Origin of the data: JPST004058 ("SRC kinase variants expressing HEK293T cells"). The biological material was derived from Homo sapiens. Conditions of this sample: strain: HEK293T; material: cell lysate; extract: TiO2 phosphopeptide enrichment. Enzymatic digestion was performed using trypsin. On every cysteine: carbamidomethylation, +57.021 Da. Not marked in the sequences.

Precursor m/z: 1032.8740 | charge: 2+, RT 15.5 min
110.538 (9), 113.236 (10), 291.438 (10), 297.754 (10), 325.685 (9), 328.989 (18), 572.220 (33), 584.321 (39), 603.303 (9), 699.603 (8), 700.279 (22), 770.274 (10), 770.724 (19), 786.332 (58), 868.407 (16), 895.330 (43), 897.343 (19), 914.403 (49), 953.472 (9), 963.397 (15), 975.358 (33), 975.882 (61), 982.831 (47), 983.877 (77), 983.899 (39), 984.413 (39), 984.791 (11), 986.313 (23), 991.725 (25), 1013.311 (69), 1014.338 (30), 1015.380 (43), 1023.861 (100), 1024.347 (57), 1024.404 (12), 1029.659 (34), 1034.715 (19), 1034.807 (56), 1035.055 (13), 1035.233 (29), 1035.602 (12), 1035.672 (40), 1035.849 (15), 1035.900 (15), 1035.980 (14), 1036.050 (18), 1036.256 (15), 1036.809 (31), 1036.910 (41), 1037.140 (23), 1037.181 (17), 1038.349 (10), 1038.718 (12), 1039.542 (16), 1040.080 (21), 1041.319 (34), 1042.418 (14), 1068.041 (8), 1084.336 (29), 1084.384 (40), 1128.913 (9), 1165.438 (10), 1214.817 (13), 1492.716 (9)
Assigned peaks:
mz,ion
1023.861,p-H2O++
983.877,p-H3PO4++
1013.311,b7
1024.347,p-NH3++
895.330,y14++
572.220,y4
975.358,y15++
1084.336,b8
700.279,y5
963.397,y8-H2O
770.274,b6
Match: DCHEEVY(ph)AGSHQY(ph)PGR
Match confidence: highly likely
Mods: phosphorylation on Y7 and phosphorylation on Y13 | Precursor error: +4.9 ppm | Share of listed intensity explained: 29% | Cleavages seen: 7 of 15 | From protein: Golgi resident protein GCP60 (ACBD3, Q9H3P7) | Position in protein: 486-501 | Organism: Homo sapiens | Measured neutral mass: 2063.733 Da | Residues the ladder does not order: H3-V6, G9-H11, Y13-R16